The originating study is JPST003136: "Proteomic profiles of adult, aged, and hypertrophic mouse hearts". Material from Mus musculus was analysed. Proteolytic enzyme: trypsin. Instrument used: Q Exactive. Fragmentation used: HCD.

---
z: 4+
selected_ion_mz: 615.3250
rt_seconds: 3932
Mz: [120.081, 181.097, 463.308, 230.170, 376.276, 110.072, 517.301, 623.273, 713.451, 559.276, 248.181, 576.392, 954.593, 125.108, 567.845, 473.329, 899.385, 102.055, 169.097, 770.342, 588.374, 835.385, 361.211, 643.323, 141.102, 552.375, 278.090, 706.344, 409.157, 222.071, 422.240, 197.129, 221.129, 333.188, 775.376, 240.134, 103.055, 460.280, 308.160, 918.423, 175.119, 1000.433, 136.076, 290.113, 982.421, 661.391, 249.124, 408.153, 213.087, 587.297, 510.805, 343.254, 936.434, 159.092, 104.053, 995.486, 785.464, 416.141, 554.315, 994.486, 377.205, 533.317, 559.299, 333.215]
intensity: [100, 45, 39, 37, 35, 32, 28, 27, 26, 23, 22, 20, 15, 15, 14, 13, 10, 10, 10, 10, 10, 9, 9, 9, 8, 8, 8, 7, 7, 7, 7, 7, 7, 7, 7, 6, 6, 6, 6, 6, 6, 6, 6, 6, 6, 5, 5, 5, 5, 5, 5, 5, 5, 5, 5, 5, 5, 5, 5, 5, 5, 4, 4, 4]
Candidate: (tmt)-MM(ox)DFETFLPM(ox)LQHISK(tmt)
Confidence: low, 50%
Runners-up: (tmt)-M(ox)MDFETFLPM(ox)LQHISK(tmt) (low, 40%)
The doubt is over which residue is modified.
Source protein: Myosin light chain 3 (Myl3, P09542)
Assignments, assuming the first: immonium E at 102.055, immonium M at 104.053, immonium H at 110.072, immonium F at 120.081, internal TF-28 at 221.129, intact tag at 230.170, internal TF at 249.124, a1 at 333.215, b1 at 361.211, y1 at 376.276, y2 at 463.308, b3-64 at 559.276, y3 at 576.392, b3 at 623.273, b4-64 at 706.344, y4 at 713.451, b4 at 770.342, b5-64 at 835.385, b5 at 899.385, b6-64 at 936.434, y6 at 954.593, b6-18 at 982.421, b6 at 1000.433